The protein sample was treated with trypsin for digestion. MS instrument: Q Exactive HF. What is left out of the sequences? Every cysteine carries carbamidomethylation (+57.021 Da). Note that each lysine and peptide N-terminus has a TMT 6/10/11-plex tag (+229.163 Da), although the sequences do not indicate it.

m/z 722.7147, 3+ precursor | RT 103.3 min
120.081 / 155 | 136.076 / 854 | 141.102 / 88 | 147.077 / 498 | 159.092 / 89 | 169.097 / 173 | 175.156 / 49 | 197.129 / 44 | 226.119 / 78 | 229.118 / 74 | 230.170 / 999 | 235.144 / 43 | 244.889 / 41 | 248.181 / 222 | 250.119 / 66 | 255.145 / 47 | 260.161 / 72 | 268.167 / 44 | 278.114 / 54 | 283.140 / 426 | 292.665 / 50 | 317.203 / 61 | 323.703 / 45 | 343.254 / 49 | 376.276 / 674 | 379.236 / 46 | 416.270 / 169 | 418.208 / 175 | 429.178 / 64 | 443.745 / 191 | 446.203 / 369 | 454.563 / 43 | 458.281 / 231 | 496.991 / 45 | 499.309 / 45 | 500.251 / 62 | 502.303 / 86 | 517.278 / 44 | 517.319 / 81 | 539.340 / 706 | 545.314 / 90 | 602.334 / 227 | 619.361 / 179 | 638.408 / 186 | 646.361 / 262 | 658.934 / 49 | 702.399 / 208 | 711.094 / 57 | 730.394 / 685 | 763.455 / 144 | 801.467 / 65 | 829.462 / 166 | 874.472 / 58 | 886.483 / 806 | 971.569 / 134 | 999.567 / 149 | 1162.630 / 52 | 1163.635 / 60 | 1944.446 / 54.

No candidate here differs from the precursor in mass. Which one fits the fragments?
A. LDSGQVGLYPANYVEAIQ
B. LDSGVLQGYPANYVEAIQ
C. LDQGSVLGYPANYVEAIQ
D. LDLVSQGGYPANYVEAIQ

Candidate A: LDSGQVGLYPANYVEAIQ. The number of matched b and y ions is 11 for A, 8 for B, 8 for C and 6 for D.

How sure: high, 99%
Ions assigned: 147.077 y1, 260.161 y2, 343.254 b1, 458.281 b2, 545.314 b3, 602.334 b4, 730.394 b5, 829.462 b6, 886.483 b7, 999.567 b8, 1162.630 b9, 517.319 a3, 702.399 a5, 801.467 a6, 971.569 a8, 283.140 internal-PAN, 446.203 internal-YPAN, 136.076 imm(Y), 230.170 cleaved tag, 1163.635 b9 13C